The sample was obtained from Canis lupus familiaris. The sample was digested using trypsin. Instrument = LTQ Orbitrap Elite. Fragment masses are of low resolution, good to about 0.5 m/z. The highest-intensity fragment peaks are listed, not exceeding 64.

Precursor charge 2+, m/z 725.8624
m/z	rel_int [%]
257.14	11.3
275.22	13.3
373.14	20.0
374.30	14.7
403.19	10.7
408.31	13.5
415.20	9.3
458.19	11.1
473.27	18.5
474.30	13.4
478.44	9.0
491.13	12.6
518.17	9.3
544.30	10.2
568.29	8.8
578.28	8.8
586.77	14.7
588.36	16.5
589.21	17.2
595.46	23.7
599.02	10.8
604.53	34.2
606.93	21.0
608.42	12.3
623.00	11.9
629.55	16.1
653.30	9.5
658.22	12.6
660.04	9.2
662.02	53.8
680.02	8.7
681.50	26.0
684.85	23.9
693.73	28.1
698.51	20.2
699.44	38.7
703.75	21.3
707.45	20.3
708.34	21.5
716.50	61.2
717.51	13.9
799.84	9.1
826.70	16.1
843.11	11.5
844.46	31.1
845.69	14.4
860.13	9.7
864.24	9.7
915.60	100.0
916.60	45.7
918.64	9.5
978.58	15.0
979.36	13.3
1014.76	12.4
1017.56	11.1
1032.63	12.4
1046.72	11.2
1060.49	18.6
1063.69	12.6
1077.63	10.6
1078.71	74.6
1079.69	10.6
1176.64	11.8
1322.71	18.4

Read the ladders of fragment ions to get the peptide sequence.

The precursor at m/z 725.8624 with charge 2+ has a neutral mass of 1449.710 Da.

y ladder from the C-terminus, baseline water + proton = 19.018:
y2 275.22: +256.20 = maybe K/Q + K/Q
y4 473.27: +198.05 = tentatively P + T, or V + V, order unknown
y5 588.36: +115.09 = D
y6 716.50: +128.14 = K/Q
y7 844.46: +127.96 = K/Q
y8 915.60: +71.14 = A
y9 1078.71: +163.11 = Y
y11 1322.71: +244.00 = tentatively D + E, or F + P, or L/I + M, or M(+15.99) + P, order unknown
Difference between MH+ and the last y ion: 128.01 = tentatively K/Q, or A + G, order unknown

Stepping through the b ions from the N-terminus, beginning from a proton (1.007):
b ion 373.14: +372.13 = maybe W + W
b ion 978.58: +605.44 = a gap of unknown composition
b ion 1077.63: +99.05 = V
b ion 1176.64: +99.01 = V
Difference between MH+ less water and the last b ion: 256.07 = maybe K/Q + K/Q

From these steps alone: [gap 128.01][gap 244.00]YA(K/Q)(K/Q)DVV[gap 256.20].

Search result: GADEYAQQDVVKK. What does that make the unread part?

128.01 Da is GA, whose residues add up to 128.059.
244.00 Da is DE, whose residues add up to 244.070.
256.20 Da is KK, whose residues add up to 256.190.
Total: 1449.710 Da calculated, 1449.710 Da from the precursor.

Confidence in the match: confident
Assigned peaks:
- 275.22: y2
- 473.27: y4
- 588.36: y5
- 716.50: y6
- 844.46: y7
- 915.60: y8
- 1078.71: y9
- 604.53: y10²⁺
- 1322.71: y11
- 662.02: y11²⁺
- 373.14: b4
- 978.58: b9
- 1077.63: b10
- 1176.64: b11
- 257.14: y2-H2O
- 699.44: y6-NH3
- 518.17: b5-H2O
- 589.21: b6-H2O
- 1060.49: b10-NH3 or y9-H2O
- 717.51: y6 13C
- 916.60: y8 13C
- 1079.69: y9 13C